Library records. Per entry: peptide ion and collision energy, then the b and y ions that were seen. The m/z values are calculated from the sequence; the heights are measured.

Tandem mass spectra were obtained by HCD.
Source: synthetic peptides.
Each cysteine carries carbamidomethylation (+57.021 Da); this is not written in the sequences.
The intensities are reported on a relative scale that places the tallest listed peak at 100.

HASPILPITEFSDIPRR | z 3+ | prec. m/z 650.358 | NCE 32
    '175.1190','11' y1
    '209.1033','92' b2
    '214.6400','3' y3++
    '271.1821','39' y4++
    '296.1353','21' b3
    '358.7081','2' b7++
    '428.2728','7' y3
    '445.7458','5' y7++
    '506.2722','6' b5
    '541.3569','31' y4
    '560.7909','2' y9++
    '619.3562','13' b6
    '656.3839','1' y5
    '665.8593','30' y11++
    '722.4014','14' y12++
    '743.4158','3' y6
    '778.9434','4' y13++
    '827.4698','73' y14++
    '870.9858','100' y15++
    '887.9780','1' b16++
    '890.4843','4' y7
    '906.5043','42' y16++
    '1019.5269','2' y8
    '1059.5834','2' b10
    '1120.5746','3' y9
    '1330.7114','8' y11
    '1408.7107','3' b13

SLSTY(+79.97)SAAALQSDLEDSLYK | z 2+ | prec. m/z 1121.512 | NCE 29
    '147.1128','5' y1
    '201.1234','15' b2
    '288.1554','3' b3
    '310.1761','11' y2
    '510.2922','22' y4
    '625.3192','21' y5
    '719.2648','6' b6
    '861.3390','14' b8
    '867.4458','19' y7
    '932.3761','12' b9
    '982.4728','22' y8
    '1069.5048','72' y9
    '1197.5634','69' y10
    '1310.6475','100' y11
    '1381.6846','88' y12
    '1452.7217','56' y13
    '1523.7588','23' y14
    '1610.7908','27' y15

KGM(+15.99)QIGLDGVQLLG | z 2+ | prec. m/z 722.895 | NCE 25
    '189.1234','11' y2
    '302.2074','7' y3
    '333.1591','1' b3
    '430.2660','5' y4
    '458.7315','5' b9++
    '461.2177','2' b4
    '508.2657','22' b10++
    '572.2950','72' b11++
    '574.3018','10' b5
    '628.8370','100' b12++
    '631.3232','2' b6
    '685.3790','27' b13++
    '744.4073','7' b7
    '859.4342','5' b8
    '871.4883','1' y9
    '916.4557','9' b9
    '1015.5241','21' b10
    '1143.5826','30' b11
    '1256.6667','18' b12

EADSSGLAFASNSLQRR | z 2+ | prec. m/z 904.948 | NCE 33
    '175.1190','10' y1
    '747.3946','100' y14++
    '804.9081','7' y15++
    '840.4266','17' y16++

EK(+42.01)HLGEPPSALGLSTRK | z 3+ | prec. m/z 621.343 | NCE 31
    '147.1128','25' y1
    '219.1108','13' b3++
    '300.1554','17' b2
    '331.2032','8' y6++
    '417.2112','13' b7++
    '437.2143','34' b3
    '491.2936','27' y4
    '515.3062','7' y10++
    '544.7722','10' b10++
    '550.2984','10' b4
    '563.8326','74' y11++
    '604.3777','8' y5
    '656.8646','13' y13++
    '661.3992','100' y6
    '713.4066','24' y14++
    '736.3624','50' b6
    '774.4832','28' y7
    '781.9361','13' y15++
    '932.5524','12' y9
    '1029.6051','11' y10
    '1088.5371','11' b10

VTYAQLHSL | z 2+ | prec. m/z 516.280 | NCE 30
    '110.0706','8' immonium H
    '132.1019','2' y1
    '201.1234','78' b2
    '219.1339','6' y2
    '299.1714','2' y5++
    '356.1928','56' y3
    '364.1867','3' b3
    '407.2163','3' b7++
    '416.2216','20' y7++
    '435.2238','3' b4
    '466.7455','7' y8++
    '469.2769','20' y4
    '563.2824','1' b5
    '597.3355','27' y5
    '668.3726','67' y6
    '813.4254','12' b7
    '831.4359','100' y7
    '932.4836','41' y8

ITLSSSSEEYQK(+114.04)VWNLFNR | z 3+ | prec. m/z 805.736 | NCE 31
    '175.1190','9' y1
    '215.1390','49' b2
    '289.1619','15' y2
    '328.2231','2' b3
    '415.2551','6' b4
    '436.2303','32' y3
    '549.3143','25' y4
    '595.8251','4' y8++
    '663.3573','49' y5
    '741.3860','7' y10++
    '849.4366','100' y6
    '870.4286','3' y12++
    '913.9446','8' y13++
    '934.4364','2' b9
    '948.5050','49' y7
    '957.4607','10' y14++
    '1000.9767','16' y15++
    '1044.4927','35' y16++
    '1101.0347','22' y17++
    '1151.5586','14' y18++
    '1190.6429','20' y8
    '1318.7015','14' y9
    '1481.7648','9' y10
    '1610.8074','4' y11